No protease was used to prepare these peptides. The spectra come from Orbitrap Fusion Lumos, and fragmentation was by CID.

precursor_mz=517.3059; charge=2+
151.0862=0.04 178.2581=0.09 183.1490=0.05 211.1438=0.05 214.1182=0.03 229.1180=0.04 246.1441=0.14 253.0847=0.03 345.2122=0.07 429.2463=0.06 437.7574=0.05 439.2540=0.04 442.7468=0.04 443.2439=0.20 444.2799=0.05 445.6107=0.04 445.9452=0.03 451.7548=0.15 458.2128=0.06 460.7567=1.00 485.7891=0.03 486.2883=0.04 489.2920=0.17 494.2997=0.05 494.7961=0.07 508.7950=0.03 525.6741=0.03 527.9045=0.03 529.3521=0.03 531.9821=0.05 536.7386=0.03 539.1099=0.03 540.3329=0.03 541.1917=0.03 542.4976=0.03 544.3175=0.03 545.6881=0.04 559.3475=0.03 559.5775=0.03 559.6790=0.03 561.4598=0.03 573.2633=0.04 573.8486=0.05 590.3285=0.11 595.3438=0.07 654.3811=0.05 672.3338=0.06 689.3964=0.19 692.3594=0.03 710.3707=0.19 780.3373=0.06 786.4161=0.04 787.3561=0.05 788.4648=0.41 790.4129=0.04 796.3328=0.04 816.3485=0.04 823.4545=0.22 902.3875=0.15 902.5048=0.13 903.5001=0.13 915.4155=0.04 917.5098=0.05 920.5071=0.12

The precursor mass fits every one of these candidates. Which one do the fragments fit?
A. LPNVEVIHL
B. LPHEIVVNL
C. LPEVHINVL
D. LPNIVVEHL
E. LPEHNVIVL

B
Matched b and y ions by option: 6 for A, 11 for B, 9 for C, 6 for D and 6 for E.

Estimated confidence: very high
Fragment annotation: a2 183.15, b2 211.14, internal VN 214.12, y2-NH3 229.12, y2 246.14, y3 345.21, b8-H2O(2+) 442.75, b8-NH3(2+) 443.24, y4 444.28, b8(2+) 451.75, y8(2+) 460.76, precursor-NH3(2+) 508.80, y5-NH3 540.33, b5 590.33, b6 689.40, b7 788.46, b8 902.50, y8-NH3 903.50, y8 920.51